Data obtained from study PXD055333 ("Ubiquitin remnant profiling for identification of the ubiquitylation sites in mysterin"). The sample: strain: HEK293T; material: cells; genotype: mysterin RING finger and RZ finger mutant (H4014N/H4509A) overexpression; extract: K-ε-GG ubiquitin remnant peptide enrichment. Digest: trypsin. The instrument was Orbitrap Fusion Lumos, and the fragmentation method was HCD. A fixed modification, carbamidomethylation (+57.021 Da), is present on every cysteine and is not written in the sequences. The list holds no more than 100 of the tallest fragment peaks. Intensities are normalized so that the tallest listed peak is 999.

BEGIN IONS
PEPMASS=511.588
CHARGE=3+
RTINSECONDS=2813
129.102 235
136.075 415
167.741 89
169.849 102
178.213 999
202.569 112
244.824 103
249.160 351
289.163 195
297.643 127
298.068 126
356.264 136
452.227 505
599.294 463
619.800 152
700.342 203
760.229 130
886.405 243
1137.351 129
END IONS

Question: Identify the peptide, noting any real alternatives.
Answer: IYQK[GG]DATFYNR (0.99)

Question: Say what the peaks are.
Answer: imm(Y) 136.075, a2 249.160, y2 289.163, y3 452.227, y4 599.294, y9-H2O 2+ 619.800, y5 700.342, y7 886.405

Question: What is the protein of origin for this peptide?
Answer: Protein KRI1 homolog (KRI1, Q8N9T8), residues 80 to 90.

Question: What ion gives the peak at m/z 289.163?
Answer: The peak at m/z 289.163 comes from y2, that is, the last 2 residues (NR), charge 1+.